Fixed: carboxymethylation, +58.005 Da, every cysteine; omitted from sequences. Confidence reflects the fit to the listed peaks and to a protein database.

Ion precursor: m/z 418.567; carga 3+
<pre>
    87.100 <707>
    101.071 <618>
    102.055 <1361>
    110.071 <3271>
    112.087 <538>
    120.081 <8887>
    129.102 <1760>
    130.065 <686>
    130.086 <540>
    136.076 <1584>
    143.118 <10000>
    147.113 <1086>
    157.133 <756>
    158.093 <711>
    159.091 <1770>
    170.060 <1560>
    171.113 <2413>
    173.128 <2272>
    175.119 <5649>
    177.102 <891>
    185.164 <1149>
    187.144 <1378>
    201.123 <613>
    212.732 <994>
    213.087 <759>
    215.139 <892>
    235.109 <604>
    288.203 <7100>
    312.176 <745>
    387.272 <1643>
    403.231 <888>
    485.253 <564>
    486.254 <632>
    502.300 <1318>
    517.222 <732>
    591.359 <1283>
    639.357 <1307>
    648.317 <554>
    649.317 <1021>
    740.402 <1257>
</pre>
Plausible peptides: {"GLETLTHVDLR": 0.99}
Molecular formula: C54H92N16O18 | Monoisotopic mass: 1252.6776 Da | Bonds covered: 7 of 10 | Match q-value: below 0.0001 | Precursor neutral mass: 1252.679 Da | Order not fixed by the main ion series: G1-L2, E3-L5
Fragment annotation:
- a(2), 143.12
- y(2), 288.20
- y(1), 175.12
- immonium H, 110.07
- b(2), 171.11
- internal TL-28, 187.14
- immonium E, 102.06
- y(4), 502.30
- y(5), 639.36
- y(6), 740.40
- internal TL, 215.14
- y(3), 403.23
- y(1)-17, 158.09
- immonium R-17, 112.09

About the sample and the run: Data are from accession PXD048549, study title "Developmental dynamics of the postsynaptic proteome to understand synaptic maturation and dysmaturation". Organisms in this study: Callithrix jacchus and Mus musculus. Sample conditions: health: normal; time: adult; extract: postsynaptic density fraction. Proteins were subjected to digestion with trypsin. Acquired on Q Exactive HF-X with HCD.